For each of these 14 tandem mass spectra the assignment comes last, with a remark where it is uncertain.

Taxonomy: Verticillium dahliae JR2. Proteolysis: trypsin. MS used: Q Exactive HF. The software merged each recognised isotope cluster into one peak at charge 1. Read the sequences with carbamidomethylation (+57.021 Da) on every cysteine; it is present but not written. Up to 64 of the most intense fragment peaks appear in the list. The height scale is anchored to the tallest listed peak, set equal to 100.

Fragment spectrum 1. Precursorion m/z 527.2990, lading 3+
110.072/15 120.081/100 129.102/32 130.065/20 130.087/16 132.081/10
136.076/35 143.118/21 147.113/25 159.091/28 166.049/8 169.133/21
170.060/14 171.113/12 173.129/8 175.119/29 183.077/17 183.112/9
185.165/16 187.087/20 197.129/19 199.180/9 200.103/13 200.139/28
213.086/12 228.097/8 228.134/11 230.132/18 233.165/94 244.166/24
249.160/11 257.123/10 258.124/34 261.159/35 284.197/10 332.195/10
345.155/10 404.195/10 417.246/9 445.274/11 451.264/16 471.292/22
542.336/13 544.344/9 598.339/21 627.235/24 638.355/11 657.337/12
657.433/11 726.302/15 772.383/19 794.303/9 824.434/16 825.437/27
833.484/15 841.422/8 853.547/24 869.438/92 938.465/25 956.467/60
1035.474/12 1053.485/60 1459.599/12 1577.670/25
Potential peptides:
1. AQGILYTPHEILPK, probability 90%
Labelled peaks:
  110.072 imm H
  129.102 y1-18
  130.087 y1-17
  136.076 imm Y
  147.113 y1
  183.077 b2-17
  200.103 b2
  244.166 y2
  257.123 b3
  417.246 y7^2
  833.484 y7

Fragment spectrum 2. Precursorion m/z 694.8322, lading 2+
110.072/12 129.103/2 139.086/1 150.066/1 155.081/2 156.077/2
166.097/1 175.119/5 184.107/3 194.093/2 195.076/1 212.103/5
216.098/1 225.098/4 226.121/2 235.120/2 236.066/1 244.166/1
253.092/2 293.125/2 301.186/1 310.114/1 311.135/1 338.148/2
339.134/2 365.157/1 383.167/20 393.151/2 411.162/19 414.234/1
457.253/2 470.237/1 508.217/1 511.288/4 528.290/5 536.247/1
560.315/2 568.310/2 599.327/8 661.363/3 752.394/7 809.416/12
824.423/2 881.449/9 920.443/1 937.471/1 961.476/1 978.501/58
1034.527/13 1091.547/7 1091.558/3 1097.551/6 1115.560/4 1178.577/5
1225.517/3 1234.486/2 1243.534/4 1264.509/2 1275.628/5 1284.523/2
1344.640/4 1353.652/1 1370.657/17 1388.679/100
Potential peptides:
1. TGDHPGYTGVQTR, probability 99%
Labelled peaks:
  110.072 imm H
  175.119 y1
  310.114 internal-GDH
  383.167 a4
  393.151 b4-18
  411.162 b4
  508.217 b5
  560.315 y5
  661.363 y6
  824.423 y7
  881.449 y8
  961.476 y9-17
  978.501 y9
  1097.551 y10-18
  1115.560 y10

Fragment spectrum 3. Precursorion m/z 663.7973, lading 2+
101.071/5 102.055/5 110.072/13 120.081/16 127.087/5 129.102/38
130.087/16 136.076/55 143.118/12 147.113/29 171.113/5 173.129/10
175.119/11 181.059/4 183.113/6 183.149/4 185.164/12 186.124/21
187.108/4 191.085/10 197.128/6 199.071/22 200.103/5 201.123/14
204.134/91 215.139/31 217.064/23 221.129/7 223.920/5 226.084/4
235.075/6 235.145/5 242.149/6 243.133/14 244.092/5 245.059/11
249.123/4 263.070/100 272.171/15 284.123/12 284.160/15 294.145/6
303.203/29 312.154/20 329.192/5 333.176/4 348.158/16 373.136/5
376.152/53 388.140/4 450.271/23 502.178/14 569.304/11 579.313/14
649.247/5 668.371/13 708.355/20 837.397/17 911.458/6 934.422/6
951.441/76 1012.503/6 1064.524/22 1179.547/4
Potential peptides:
1. M[Oxidation]DINEEEFVGK, probability 99%
Labelled peaks:
  102.055 imm E
  120.081 imm F
  129.102 y1-18
  130.087 y1-17
  147.113 y1
  186.124 y2-18
  187.108 y2-17
  199.071 b2-64
  204.134 y2
  226.084 internal-NE-18
  235.075 a2
  244.092 internal-NE
  245.059 b2-18
  263.070 b2
  303.203 y3
  312.154 b3-64
  348.158 a3
  373.136 internal-NEE
  376.152 b3
  450.271 y4
  502.178 internal-NEEE
  579.313 y5
  708.355 y6
  837.397 y7
  934.422 y8-17
  951.441 y8
  1064.524 y9
  1179.547 y10

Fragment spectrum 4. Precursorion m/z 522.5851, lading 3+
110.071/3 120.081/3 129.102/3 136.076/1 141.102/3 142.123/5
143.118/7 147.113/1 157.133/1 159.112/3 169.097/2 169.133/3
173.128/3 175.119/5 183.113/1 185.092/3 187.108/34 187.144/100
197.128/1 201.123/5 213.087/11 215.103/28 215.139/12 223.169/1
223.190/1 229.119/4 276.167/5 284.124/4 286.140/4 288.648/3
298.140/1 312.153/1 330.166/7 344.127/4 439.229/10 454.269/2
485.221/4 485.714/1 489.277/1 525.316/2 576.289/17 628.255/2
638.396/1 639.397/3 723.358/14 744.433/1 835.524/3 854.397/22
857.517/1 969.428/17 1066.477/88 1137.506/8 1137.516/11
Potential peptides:
1. TIDVAPDMFHYTR, probability 99%
Labelled peaks:
  110.071 imm H
  120.081 imm F
  136.076 imm Y
  141.102 internal-AP-28
  169.097 internal-AP
  175.119 y1
  185.092 internal-PD-28
  187.108 internal-DV-28
  187.144 a2
  197.128 b2-18
  201.123 internal-ID-28
  213.087 internal-PD
  215.103 internal-DV
  215.139 b2
  229.119 internal-ID
  276.167 y2
  284.124 internal-APD
  286.140 internal-DVA
  288.648 y4^2
  312.153 b3-18
  330.166 b3
  344.127 internal-PDM
  439.229 y3
  485.221 y7^2
  576.289 y4
  628.255 internal-PDMFH
  723.358 y5
  854.397 y6
  969.428 y7
  1066.477 y8
  1137.516 y9

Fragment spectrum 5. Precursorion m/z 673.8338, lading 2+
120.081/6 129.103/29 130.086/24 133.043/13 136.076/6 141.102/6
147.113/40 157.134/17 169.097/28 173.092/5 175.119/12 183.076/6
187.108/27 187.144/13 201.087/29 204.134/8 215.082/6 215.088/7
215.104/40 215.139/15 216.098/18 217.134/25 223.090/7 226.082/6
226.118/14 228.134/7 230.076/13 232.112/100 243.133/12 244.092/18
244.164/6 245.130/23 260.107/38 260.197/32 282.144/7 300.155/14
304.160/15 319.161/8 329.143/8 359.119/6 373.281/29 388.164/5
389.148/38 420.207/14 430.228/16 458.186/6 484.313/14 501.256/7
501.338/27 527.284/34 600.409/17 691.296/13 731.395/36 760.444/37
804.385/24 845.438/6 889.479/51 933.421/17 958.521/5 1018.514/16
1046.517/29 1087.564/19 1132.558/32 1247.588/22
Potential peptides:
1. VDNEECVQLLK, probability 99%
Labelled peaks:
  129.103 y1-18
  130.086 y1-17
  133.043 imm C(cam)
  147.113 y1
  187.108 a2
  215.104 b2
  260.197 y2
  329.143 b3
  359.119 internal-DNE
  373.281 y3
  388.164 internal-CVQ
  389.148 internal-ECV
  458.186 b4
  484.313 y4-17
  501.256 y8-17^2
  501.338 y4
  600.409 y5
  760.444 y6
  889.479 y7
  1018.514 y8
  1132.558 y9
  1247.588 y10

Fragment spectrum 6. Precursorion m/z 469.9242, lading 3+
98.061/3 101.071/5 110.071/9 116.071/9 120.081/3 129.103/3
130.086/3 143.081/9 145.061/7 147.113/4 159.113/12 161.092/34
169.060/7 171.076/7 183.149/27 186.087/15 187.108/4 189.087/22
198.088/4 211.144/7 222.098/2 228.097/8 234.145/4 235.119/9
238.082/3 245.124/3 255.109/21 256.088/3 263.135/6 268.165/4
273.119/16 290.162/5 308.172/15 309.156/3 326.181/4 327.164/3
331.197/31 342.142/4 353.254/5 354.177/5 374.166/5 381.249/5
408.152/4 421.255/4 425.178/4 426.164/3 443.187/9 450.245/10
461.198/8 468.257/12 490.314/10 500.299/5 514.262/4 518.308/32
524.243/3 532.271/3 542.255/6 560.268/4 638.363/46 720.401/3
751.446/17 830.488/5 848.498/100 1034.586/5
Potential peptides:
1. TSGQSVPIGIHPSK, probability 99%
Labelled peaks:
  101.071 imm Q
  110.071 imm H
  129.103 y1-18
  130.086 y1-17
  145.061 internal-SG
  147.113 y1
  159.113 internal-SV-28
  161.092 a2
  171.076 b2-18
  183.149 internal-PI-28
  186.087 internal-GQ
  187.108 internal-SV
  189.087 b2
  211.144 internal-PI
  228.097 b3-18
  234.145 y2
  235.119 internal-HP
  255.109 internal-SGQ-18
  268.165 internal-PIG
  273.119 internal-SGQ
  308.172 internal-GIH
  331.197 y3
  374.166 b4
  381.249 internal-PIGI
  421.255 internal-IGIH
  443.187 b5-18
  450.245 y4-18
  461.198 b5
  468.257 y4
  518.308 internal-PIGIH
  532.271 a6
  542.255 b6-18
  560.268 b6
  638.363 y6
  751.446 y7
  830.488 y8-18
  848.498 y8

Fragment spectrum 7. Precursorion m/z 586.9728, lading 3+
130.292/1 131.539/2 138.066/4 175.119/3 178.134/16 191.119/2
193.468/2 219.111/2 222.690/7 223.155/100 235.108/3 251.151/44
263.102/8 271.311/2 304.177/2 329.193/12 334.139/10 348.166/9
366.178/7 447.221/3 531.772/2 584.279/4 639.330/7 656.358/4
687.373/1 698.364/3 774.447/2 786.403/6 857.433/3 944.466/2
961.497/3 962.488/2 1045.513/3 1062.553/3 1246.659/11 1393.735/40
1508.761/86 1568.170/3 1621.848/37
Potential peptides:
1. HIDFALTSAFGGGRPGR, probability 99%
Labelled peaks:
  175.119 y1
  191.119 internal-FA-28
  219.111 internal-FA
  223.155 a2
  235.108 internal-DF-28
  251.151 b2
  263.102 internal-DF
  329.193 y3
  334.139 internal-DFA
  348.166 b3-18
  366.178 b3
  447.221 internal-IDFA
  531.772 y11^2
  584.279 b5
  639.330 y7-17
  656.358 y7
  786.403 y8-17
  857.433 y9-17
  944.466 y10-17
  961.497 y10
  1045.513 y11-17
  1062.553 y11
  1246.659 y13
  1393.735 y14
  1508.761 y15
  1621.848 y16

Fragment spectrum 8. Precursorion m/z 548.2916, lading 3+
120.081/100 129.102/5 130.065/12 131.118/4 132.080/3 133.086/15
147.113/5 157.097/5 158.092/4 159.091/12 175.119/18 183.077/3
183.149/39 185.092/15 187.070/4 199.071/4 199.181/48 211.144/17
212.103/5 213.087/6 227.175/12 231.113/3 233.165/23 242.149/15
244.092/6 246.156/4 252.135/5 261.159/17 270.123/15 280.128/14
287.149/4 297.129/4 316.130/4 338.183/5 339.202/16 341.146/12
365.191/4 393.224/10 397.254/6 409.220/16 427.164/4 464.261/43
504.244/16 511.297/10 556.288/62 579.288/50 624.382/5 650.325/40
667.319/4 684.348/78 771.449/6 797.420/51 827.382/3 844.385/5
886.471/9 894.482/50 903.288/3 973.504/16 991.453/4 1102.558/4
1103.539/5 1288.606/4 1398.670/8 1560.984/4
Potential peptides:
1. ILQWESDFLNHLK, probability 99%
Labelled peaks:
  120.081 imm F
  129.102 y1-18
  147.113 y1
  159.091 imm W
  199.181 a2
  227.175 b2
  365.191 internal-LNH
  397.254 y3
  511.297 y4
  624.382 y5
  771.449 y6
  886.471 y7
  973.504 y8
  1102.558 y9
  1398.670 y11-18

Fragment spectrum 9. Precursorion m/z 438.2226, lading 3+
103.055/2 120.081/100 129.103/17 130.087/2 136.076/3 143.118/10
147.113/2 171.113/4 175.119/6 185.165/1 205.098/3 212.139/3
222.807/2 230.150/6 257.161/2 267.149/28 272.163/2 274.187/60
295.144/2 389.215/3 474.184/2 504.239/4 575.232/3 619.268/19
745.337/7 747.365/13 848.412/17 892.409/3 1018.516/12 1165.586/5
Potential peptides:
1. FFGLTKDDDVR, probability 99%
Labelled peaks:
  120.081 imm F
  143.118 internal-GL-28
  171.113 internal-GL
  175.119 y1
  205.098 internal-FG
  212.139 internal-TK-18
  230.150 internal-TK
  257.161 y2-17
  267.149 a2
  272.163 internal-GLT
  274.187 y2
  295.144 b2
  389.215 y3
  474.184 internal-KDDD
  504.239 y4
  619.268 y5
  747.365 y6
  848.412 y7
  1018.516 y9
  1165.586 y10

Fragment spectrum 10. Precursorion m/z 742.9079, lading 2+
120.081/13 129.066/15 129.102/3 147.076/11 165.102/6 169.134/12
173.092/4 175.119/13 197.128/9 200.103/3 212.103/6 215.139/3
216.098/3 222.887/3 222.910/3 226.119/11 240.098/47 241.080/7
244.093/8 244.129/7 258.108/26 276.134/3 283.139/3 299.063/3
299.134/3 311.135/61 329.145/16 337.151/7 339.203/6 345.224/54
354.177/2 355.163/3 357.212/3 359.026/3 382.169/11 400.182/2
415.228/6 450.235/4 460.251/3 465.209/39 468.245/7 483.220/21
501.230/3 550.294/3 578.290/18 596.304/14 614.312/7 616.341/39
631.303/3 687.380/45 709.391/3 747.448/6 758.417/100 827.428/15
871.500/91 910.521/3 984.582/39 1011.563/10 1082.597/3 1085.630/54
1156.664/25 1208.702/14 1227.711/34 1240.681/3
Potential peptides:
1. EQAATLIAAGVDGLR, probability 99%
Labelled peaks:
  129.066 internal-AG
  173.092 internal-AT
  175.119 y1
  197.128 internal-TL-18
  200.103 internal-QA
  215.139 internal-TL
  226.119 internal-AAT-18
  240.098 b2-18
  241.080 b2-17
  244.129 internal-AAT
  258.108 b2
  311.135 b3-18
  329.145 b3
  345.224 y3
  357.212 internal-AATL
  382.169 b4-18
  400.182 b4
  460.251 y4
  483.220 b5-18
  501.230 b5
  596.304 b6-18
  614.312 b6
  616.341 y6
  687.380 y7
  709.391 b7-18
  758.417 y8
  871.500 y9
  984.582 y10
  1085.630 y11
  1156.664 y12
  1227.711 y13

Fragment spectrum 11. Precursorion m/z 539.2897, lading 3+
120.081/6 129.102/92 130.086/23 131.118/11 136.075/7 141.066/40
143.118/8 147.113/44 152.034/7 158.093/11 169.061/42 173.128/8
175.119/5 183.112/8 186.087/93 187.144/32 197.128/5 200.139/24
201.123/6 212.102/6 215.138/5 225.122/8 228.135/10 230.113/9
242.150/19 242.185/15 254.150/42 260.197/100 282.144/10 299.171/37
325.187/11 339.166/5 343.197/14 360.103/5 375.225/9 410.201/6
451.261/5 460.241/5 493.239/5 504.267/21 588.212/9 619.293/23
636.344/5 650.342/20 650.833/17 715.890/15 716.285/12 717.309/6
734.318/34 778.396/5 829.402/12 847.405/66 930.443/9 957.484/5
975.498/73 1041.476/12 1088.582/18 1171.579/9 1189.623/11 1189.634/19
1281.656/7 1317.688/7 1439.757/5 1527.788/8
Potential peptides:
1. ANLQTIKLDDEDLK, probability 99%
Labelled peaks:
  129.102 y1-18
  130.086 y1-17
  147.113 y1
  158.093 a2
  169.061 b2-17
  186.087 b2
  187.144 internal-TI-28
  197.128 internal-TI-18
  200.139 internal-NL-28
  212.102 internal-QT-18
  215.138 internal-TI
  228.135 internal-NL
  230.113 internal-QT
  242.150 internal-LQ
  242.185 y2-18
  260.197 y2
  282.144 b3-17
  299.171 b3
  325.187 internal-LQT-18
  343.197 internal-LQT
  360.103 internal-DDE
  375.225 y3
  410.201 b4-17
  504.267 y4
  619.293 y5
  650.342 y11-18^2
  650.833 y11-17^2
  715.890 y12^2
  734.318 y6
  847.405 y7
  957.484 y8-18
  975.498 y8
  1088.582 y9
  1189.634 y10
  1317.688 y11
  1527.788 y13-17

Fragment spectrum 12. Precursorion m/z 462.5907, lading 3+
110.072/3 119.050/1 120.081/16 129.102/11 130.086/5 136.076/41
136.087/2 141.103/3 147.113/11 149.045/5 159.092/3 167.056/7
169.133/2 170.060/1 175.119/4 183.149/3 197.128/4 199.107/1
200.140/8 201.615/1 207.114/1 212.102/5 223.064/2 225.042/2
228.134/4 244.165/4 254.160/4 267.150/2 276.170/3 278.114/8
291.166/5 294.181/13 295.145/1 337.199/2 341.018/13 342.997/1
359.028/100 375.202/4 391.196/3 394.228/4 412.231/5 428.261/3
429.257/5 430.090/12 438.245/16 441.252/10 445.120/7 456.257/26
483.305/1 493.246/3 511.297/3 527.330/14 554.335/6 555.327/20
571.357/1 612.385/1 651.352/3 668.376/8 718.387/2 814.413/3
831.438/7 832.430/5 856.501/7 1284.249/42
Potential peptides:
1. RPTTVYNLFFK, probability 99%
Labelled peaks:
  120.081 imm F
  129.102 y1-18
  130.086 y1-17
  136.076 imm Y
  147.113 y1
  254.160 b2
  276.170 y2-18
  294.181 y2
  337.199 b3-18
  375.202 internal-NLF
  391.196 internal-YNL
  428.261 a4
  438.245 b4-18
  441.252 y3
  456.257 b4
  527.330 a5
  554.335 y4
  555.327 b5
  651.352 y5-17
  668.376 y5
  718.387 b6
  814.413 b7-18
  831.438 y6
  832.430 b7

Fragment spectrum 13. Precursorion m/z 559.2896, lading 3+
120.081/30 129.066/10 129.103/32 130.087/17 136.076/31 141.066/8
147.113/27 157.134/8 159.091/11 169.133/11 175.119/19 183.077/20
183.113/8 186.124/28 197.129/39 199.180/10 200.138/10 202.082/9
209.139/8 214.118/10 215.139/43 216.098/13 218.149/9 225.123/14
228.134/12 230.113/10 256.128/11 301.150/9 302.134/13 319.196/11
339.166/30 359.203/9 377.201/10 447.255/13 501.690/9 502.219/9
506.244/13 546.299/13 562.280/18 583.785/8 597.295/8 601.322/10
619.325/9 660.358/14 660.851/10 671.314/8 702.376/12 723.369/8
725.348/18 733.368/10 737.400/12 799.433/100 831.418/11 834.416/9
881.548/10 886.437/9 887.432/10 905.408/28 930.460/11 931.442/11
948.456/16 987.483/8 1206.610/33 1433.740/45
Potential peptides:
1. SNTQALINTNIETEK, probability 99%
Labelled peaks:
  129.103 y1-18
  130.087 y1-17
  147.113 y1
  202.082 b2
  377.201 y3
  502.219 b5
  506.244 y4
  597.295 b6-18
  601.322 y5-18
  619.325 y5
  733.368 y6
  834.416 y7
  931.442 y8-17
  948.456 y8

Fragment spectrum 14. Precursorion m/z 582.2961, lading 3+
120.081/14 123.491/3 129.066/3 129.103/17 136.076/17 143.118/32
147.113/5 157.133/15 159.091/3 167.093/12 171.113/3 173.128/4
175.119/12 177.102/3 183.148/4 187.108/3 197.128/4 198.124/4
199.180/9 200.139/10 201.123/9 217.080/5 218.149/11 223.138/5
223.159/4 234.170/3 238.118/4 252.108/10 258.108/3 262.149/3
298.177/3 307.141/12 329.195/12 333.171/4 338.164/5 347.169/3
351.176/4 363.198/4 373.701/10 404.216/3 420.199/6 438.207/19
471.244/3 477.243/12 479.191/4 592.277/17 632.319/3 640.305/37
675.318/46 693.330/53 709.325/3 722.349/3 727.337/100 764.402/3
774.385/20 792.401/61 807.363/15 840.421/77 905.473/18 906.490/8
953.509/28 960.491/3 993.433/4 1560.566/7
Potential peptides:
1. GLLPEDSQIVTWGSSR, probability 55%
2. GLLPEDSQITVWGSSR, probability 15%
The order of two neighbouring residues is in doubt.
Labelled peaks (best match):
  143.118 a2
  159.091 imm W
  171.113 b2
  173.128 internal-VT-28
  175.119 y1
  201.123 internal-VT
  262.149 y2
  338.164 y6-18^2
  347.169 y6^2
  592.277 y5
  675.318 y6-18
  693.330 y6
  722.349 y13-18^2
  774.385 y7-18
  792.401 y7
  840.421 b8
  905.473 y8
  953.509 b9